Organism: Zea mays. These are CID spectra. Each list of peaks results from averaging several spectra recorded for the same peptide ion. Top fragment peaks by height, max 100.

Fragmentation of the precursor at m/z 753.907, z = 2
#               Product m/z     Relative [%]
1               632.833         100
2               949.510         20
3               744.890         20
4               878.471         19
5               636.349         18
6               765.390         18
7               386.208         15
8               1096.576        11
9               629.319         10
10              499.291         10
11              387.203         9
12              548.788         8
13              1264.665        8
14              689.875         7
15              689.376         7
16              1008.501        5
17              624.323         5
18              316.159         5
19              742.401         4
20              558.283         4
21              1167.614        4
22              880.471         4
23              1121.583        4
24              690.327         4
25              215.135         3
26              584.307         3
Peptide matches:
1. ELPAFALEHLPNR	very strong, 99%
Mods: none
Share of listed intensity explained: 98%
Bonds covered: 10 of 12
Fragment ions: 386.208 y(3), 499.291 y(4), 636.349 y(5), 765.390 y(6), 878.471 y(7), 949.510 y(8), 1096.576 y(9), 548.788 y(9)(2+), 1167.614 y(10), 584.307 y(10)(2+), 1264.665 y(11), 632.833 y(11)(2+), 689.376 y(12)(2+), 558.283 b(5), 629.319 b(6), 742.401 b(7), 1008.501 b(9), 1121.583 b(10), 624.323 y(11)-17(2+), 215.135 a(2), 744.890 parent-18(2+), 316.159 internal-PAF, 387.203 internal-PAFA, 689.875 y(12)(2+) M+1